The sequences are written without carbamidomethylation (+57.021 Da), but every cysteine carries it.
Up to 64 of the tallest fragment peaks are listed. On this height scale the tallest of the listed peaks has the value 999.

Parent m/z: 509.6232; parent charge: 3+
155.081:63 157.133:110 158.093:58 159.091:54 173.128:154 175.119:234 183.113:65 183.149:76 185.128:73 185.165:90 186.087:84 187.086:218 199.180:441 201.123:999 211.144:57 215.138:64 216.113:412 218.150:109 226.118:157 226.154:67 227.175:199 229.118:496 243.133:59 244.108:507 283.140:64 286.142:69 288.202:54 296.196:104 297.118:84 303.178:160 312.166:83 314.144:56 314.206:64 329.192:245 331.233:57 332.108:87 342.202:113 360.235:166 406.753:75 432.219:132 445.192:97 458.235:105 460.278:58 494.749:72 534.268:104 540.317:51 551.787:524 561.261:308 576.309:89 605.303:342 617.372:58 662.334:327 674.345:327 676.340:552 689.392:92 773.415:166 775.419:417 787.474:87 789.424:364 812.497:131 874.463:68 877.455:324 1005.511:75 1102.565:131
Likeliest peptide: LLQGQLTVLEEQR
Certainty: 99%
PTMs: none
Molecular formula: C66H115N19O22
Theoretical neutral mass: 1525.8464 Da
Error: +0.9 ppm
Matched intensity: 19%
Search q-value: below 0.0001
Protein's organism: Ruegeria pomeroyi
Neutral mass: 1525.848 Da
Residues the ladder does not order: Q3-Q5
Labelled peaks:
| m/z | ion |
|---|---|
| 199.180 | a2 |
| 674.345 | y5 |
| 561.261 | y4 |
| 175.119 | y1 |
| 227.175 | b2 |
| 773.415 | y6 |
| 303.178 | y2 |
| 432.219 | y3 |
| 874.463 | y7 |
| 158.093 | y1-NH3 |
| 540.317 | b5 |

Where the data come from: The study's record names Alteromonas macleodii and Ruegeria pomeroyi DSS-3. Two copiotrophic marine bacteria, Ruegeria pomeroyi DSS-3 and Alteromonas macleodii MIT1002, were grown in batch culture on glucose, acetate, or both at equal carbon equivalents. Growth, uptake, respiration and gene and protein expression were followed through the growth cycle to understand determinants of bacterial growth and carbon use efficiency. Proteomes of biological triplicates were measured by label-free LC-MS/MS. Experimental condition: strain: DSS-3; material: cells; medium: glucose + acetate. The proteins had been digested by trypsin. Instrument | Orbitrap Fusion.